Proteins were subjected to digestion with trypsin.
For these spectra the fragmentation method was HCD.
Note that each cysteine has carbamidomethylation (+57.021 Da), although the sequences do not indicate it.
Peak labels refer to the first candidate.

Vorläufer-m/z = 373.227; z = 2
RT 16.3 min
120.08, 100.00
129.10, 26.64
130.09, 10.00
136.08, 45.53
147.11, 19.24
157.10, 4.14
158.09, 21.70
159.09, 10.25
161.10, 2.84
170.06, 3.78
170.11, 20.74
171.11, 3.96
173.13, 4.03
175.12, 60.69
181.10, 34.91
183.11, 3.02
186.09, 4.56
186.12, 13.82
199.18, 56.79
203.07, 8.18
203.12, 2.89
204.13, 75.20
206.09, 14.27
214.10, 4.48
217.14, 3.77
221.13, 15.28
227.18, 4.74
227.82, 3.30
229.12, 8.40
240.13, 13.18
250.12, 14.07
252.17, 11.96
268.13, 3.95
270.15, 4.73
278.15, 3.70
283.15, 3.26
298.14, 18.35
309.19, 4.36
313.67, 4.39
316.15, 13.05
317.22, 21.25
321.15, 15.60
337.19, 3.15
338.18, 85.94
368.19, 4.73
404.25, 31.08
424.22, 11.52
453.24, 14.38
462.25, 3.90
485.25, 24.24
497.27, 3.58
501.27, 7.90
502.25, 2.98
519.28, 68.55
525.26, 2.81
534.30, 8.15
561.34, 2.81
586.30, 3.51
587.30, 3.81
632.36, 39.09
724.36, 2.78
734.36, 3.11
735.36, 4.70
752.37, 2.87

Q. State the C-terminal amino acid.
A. Lysine, symbol K.

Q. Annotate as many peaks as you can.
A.
y1	147.11
y2	204.13
y3	317.22
y4	404.25
y5	519.28
y6	632.36
b2	227.18
y1-H2O	129.10
y1-NH3	130.09
y2-H2O	186.12
y5-H2O	501.27
y5-NH3	502.25
a2	199.18
LDS-H2O internal	298.14
LDS internal	316.15

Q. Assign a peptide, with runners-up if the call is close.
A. {"LLDSLGK": "almost certain, 99%"}

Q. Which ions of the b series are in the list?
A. b2.

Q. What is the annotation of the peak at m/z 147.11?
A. What appears at m/z 147.11 is y1, namely the last residue (K), charge 1+.